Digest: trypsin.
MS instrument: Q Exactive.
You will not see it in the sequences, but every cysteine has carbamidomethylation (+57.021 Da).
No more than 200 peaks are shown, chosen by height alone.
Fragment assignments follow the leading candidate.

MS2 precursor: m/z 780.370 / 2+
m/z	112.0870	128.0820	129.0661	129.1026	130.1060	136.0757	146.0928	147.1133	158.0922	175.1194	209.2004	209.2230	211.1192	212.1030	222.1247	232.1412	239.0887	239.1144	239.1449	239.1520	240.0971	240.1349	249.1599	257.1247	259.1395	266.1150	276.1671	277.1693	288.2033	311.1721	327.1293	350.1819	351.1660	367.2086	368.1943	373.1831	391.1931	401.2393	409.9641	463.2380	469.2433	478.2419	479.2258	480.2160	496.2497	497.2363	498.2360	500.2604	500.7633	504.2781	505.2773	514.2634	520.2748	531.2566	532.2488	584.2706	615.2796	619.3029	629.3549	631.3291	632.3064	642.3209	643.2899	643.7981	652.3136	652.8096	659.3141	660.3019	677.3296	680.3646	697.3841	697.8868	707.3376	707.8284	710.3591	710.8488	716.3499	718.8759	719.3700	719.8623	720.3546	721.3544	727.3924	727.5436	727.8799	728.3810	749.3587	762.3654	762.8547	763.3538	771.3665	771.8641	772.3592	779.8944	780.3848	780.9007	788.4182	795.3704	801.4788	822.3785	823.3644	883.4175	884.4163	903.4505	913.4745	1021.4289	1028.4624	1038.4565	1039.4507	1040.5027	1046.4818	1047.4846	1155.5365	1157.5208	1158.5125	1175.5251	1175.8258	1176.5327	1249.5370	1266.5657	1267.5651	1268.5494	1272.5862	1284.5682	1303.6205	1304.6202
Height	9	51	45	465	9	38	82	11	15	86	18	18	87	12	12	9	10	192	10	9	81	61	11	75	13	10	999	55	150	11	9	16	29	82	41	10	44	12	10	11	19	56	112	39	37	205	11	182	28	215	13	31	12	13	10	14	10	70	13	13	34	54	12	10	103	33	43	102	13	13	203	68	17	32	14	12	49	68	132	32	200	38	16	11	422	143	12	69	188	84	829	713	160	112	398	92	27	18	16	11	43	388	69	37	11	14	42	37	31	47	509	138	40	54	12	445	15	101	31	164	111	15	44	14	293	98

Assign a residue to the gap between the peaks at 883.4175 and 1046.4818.
A residue mass of 163.0633, that of tyrosine (Y), matches the observed gap of 163.0643.

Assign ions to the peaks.
276.1671 = y2 | 771.3665 = parent-H2O++ | 771.8641 = parent-H2O++ iso1 | 1046.4818 = y8 | 1175.5251 = y9 | 883.4175 = y7 | 1303.6205 = y10 | 504.2781 = y4 | 497.2363 = b4-NH3 | 720.3546 = y6 | 239.1144 = b2-H2O | 1266.5657 = b10-H2O | 1047.4846 = y8 iso1 | 1267.5651 = b10-H2O iso1 | 652.3136 = y10++ | 660.3019 = b5-NH3 | 1176.5327 = y9 iso1 | 1304.6202 = y10 iso1 | 175.1194 = y1 | 367.2086 = b3-H2O | 240.0971 = b2-NH3 | 257.1247 = b2 | 619.3029 = y5 | 884.4163 = y7 iso1 | 277.1693 = y2 iso1 | 1157.5208 = y9-H2O | 716.3499 = y11++ | 391.1931 = y3 | 659.3141 = b5-H2O | 823.3644 = b6-NH3 | 1028.4624 = y8-H2O | 368.1943 = b3-NH3 | 136.0757 = Y immonium | 721.3544 = y6 iso1 | 1038.4565 = b8-H2O | 496.2497 = b4-H2O | 652.8096 = y10++ iso1 | 707.8284 = y11-NH3++ | 1039.4507 = b8-H2O iso1 | 514.2634 = b4 | 707.3376 = y11-H2O++ | 158.0922 = y1-NH3 | 1284.5682 = b10 | 584.2706 = internal-KEYY | 505.2773 = y4 iso1 | 677.3296 = b5 | 259.1395 = y2-NH3 | 498.2360 = b4-NH3 iso1 | 822.3785 = b6-H2O | 373.1831 = y3-H2O | 112.0870 = R-NH3 immonium

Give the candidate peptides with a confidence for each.
1. QQKEYYTDLDTR, 99%
Probable co-eluting peptide: YLKDHDTNGLDIR/2 at m/z 780.40, with 288.2033 = y2 | 520.2748 = b4 | 772.3592 = b6 | 903.4505 = y8 | 1155.5365 = y10 | 1272.5862 = b11